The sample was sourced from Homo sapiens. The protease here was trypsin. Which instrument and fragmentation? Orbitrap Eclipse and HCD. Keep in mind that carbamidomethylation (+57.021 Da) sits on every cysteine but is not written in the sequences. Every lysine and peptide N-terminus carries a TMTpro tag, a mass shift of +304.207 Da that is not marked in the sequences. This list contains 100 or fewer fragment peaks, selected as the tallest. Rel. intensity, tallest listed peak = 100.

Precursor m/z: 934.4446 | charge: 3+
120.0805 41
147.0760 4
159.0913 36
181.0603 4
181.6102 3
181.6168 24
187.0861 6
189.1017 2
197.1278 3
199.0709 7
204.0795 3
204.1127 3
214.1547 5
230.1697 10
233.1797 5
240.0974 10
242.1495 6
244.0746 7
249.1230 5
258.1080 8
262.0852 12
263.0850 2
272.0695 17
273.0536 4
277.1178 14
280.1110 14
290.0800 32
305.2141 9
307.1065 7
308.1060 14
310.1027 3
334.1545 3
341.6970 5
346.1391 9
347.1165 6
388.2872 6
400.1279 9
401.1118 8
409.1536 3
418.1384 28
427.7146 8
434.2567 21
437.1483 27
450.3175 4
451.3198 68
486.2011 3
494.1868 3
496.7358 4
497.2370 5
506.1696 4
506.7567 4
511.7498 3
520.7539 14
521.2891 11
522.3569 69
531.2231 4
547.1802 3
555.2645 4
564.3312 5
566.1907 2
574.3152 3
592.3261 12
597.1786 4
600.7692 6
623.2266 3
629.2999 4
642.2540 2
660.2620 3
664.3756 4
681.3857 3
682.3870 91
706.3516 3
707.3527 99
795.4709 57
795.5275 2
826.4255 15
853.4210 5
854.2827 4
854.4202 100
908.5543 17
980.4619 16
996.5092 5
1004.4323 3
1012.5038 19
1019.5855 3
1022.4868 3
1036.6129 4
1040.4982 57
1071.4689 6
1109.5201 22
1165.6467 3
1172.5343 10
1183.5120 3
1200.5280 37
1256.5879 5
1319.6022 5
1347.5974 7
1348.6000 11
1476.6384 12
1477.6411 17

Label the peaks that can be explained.
y1 = 451.3198; y2 = 522.3569; y3 = 682.3870; y3++ = 341.6970; y4 = 795.4709; y5 = 908.5543; y6 = 1036.6129; y7 = 1165.6467; b1 = 434.2567; b2 = 521.2891; b3 = 592.3261; b4 = 707.3527; b5 = 854.4202; b6 = 1040.4982; b7 = 1200.5280; b8 = 1347.5974; b9 = 1476.6384; y3-H2O = 664.3756; y6-NH3 = 1019.5855; b3-H2O = 574.3152; b6-H2O = 1022.4868; a3 = 564.3312; a5 = 826.4255; a6 = 1012.5038; a7 = 1172.5343; a8 = 1319.6022; int. QL-CO = 214.1547; int. EQ-H2O = 240.0974; int. QL = 242.1495; int. FE-CO = 249.1230; int. EQ = 258.1080; int. EC-CO = 262.0852; int. EC-H2O = 272.0695; int. FE = 277.1178; int. CF-CO = 280.1110; int. EC = 290.0800; int. CF = 308.1060; int. FW = 334.1545; int. WC = 347.1165; int. CEQ-H2O = 400.1279; int. CEQ = 418.1384; int. CFE = 437.1483; int. FWC = 494.1868; int. CEQL = 531.2231; int. ECEQ = 547.1802; int. FECE = 566.1907; int. CFEC = 597.1786; int. WCFE = 623.2266; immonium F = 120.0805; immonium W = 159.0913; tag ion = 305.2141; b8 isotope = 1348.6000; b9 isotope = 1477.6411

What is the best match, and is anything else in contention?
ESADFWCFECEQLLCAK
Estimated confidence: 0.99
Lower-ranked matches: -

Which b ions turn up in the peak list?
b1, b2, b3, b4, b5, b6, b7, b8 and b9.